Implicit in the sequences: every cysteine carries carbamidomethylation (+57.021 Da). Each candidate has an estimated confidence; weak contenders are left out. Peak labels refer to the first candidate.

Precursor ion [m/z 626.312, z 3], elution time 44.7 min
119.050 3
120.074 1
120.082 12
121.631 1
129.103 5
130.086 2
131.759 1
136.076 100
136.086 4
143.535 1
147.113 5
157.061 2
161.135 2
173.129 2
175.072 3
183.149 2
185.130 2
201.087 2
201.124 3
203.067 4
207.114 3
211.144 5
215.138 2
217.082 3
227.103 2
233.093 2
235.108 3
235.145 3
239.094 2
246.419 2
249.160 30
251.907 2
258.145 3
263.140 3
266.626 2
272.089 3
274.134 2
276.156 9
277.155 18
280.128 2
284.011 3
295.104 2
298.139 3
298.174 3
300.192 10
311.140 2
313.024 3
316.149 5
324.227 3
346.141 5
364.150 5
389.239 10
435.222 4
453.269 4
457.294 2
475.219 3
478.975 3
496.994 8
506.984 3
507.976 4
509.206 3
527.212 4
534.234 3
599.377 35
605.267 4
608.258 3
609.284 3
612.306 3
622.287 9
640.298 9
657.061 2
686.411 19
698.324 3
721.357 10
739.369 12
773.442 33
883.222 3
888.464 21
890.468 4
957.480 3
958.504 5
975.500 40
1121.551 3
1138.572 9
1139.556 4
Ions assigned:
147.113 → y1
276.156 → y2
389.239 → y3
599.377 → y5
300.192 → y5^2
686.411 → y6
773.442 → y7
888.464 → y8
975.500 → y9
1138.572 → y10
277.155 → b2
640.298 → b5
739.369 → b6
129.103 → y1-H2O
130.086 → y1-NH3
258.145 → y2-H2O
622.287 → b5-H2O
721.357 → b6-H2O
249.160 → a2
612.306 → a5
157.061 → int. SS-H2O
175.072 → int. SS
183.149 → int. PL-CO
203.067 → int. SD
207.114 → int. FS-CO
211.144 → int. PL
217.082 → int. SE
235.108 → int. FS
235.145 → int. VY-CO
263.140 → int. VY
298.139 → int. SEV-H2O
298.174 → int. SPL
311.140 → int. YF
316.149 → int. SEV
324.227 → int. PLI
346.141 → int. FSE-H2O
364.150 → int. FSE
453.269 → int. PLIE
527.212 → int. YFSE
120.082 → Imm-F
136.076 → Imm-Y
Top hit: LYFSEVYSDSSPLIEK
Est. probability: 0.99
PTMs: none | Formula: C87H129N17O29 | Monoisotopic mass: 1875.9142 Da | Matched intensity: 79% | Protein's organism: Homo sapiens

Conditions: The sample was prepared from Homo sapiens. Proteins were cut into peptides with trypsin. Tandem mass spectra were obtained by HCD.